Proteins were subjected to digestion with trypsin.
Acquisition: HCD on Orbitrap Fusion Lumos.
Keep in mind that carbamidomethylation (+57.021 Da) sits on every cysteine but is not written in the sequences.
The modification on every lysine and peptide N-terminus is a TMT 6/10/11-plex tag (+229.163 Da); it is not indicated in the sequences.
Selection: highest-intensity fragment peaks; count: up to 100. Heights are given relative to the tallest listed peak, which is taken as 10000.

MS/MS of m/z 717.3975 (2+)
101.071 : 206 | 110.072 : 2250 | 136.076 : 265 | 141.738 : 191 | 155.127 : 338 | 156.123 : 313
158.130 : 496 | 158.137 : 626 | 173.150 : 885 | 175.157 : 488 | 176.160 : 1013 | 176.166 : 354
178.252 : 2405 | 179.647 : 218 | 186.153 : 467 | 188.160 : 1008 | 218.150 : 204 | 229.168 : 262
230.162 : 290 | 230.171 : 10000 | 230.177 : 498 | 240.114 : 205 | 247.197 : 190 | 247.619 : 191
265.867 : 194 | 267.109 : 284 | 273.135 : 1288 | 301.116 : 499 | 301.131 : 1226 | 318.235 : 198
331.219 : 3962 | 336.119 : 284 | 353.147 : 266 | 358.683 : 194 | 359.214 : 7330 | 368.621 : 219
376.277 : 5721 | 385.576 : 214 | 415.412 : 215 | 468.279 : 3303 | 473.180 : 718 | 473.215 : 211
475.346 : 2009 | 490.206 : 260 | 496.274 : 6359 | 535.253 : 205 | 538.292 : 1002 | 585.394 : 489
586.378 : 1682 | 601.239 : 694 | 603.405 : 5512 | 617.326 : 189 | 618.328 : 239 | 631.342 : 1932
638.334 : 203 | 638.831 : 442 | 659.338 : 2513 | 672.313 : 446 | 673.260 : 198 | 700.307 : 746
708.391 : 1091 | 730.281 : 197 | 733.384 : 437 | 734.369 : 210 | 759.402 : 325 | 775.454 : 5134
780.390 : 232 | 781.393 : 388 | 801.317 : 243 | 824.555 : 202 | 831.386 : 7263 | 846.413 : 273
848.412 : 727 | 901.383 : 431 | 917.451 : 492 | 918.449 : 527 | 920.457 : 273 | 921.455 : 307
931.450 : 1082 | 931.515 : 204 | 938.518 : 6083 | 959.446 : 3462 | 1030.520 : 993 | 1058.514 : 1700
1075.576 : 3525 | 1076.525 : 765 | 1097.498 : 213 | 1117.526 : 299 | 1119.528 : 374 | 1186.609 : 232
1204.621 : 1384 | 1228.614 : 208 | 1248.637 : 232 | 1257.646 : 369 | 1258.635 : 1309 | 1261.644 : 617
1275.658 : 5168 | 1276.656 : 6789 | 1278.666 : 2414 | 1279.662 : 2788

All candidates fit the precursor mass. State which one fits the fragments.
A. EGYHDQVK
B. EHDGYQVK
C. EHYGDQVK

Option C: EHYGDQVK.

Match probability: 99%
What each peak is: 101.07 -> imm(Q); 110.07 -> imm(H); 136.08 -> imm(Y); 230.17 -> cleaved tag; 273.14 -> internal HY-CO; 301.12 -> internal GDQ; 301.13 -> internal HY; 331.22 -> a1; 336.12 -> internal YGD; 358.68 -> b4++; 359.21 -> b1; 376.28 -> y1; 468.28 -> a2; 473.18 -> internal HYGD; 475.35 -> y2; 496.27 -> b2; 538.29 -> y7++; 585.39 -> y3-H2O; 586.38 -> y3-NH3; 603.41 -> y3; 631.34 -> a3; 659.34 -> b3; 708.39 -> prec-H2O++; 775.45 -> y5; 831.39 -> b5; 931.45 -> a6; 938.52 -> y6; 959.45 -> b6; 1030.52 -> a7; 1058.51 -> b7; 1075.58 -> y7